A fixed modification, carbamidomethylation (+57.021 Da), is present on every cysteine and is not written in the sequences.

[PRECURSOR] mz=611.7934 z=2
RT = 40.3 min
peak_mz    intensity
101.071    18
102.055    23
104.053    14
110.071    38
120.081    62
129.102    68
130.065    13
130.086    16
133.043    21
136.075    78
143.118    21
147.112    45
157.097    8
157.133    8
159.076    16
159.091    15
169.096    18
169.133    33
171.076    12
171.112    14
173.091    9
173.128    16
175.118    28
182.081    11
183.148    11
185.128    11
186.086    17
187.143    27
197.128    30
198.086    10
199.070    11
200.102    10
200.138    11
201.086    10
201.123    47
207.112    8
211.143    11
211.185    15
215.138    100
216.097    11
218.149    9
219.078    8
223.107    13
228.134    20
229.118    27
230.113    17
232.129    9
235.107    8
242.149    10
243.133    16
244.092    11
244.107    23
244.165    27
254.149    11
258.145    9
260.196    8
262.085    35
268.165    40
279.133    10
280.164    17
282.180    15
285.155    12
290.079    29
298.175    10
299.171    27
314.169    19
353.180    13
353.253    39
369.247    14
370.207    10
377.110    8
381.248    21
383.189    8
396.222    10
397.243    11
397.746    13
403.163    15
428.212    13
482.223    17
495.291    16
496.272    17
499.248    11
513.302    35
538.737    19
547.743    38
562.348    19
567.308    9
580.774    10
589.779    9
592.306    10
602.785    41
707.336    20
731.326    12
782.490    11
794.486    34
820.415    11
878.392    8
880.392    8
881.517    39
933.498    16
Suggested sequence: CELLDTCLAK (confidence 85%)
PTMs: only the fixed ones | Chemical formula: C50H87N13O18S2 | Monoisotopic mass: 1221.5733 Da | Precursor error: -0.9 ppm | Share of listed intensity explained: 21% | Bond coverage: 6 of 9 | Observed mass: 1221.572 Da | Cleavage: one end was not made by the enzyme | Residues the ladder does not order: C1-E2, T6-L8
Annotation:
* 147.11 = y1
* 218.15 = y2
* 592.31 = y5
* 707.34 = y6
* 820.42 = y7
* 933.50 = y8
* 290.08 = b2
* 403.16 = b3
* 129.10 = y1-H2O
* 130.09 = y1-NH3
* 200.14 = y2-H2O
* 201.12 = y2-NH3
* 133.04 = a1
* 262.09 = a2
* 602.79 = precursor-H2O 2+
* 102.06 = E immonium

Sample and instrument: Sample from Actinia fragacea. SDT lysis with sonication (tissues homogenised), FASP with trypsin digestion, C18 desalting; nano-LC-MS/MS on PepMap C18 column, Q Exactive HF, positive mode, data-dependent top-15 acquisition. Sample conditions: extract: SDT buffer protein extract, trypsin digest. Enzymatic digestion was performed using trypsin. Recorded on Q Exactive HF.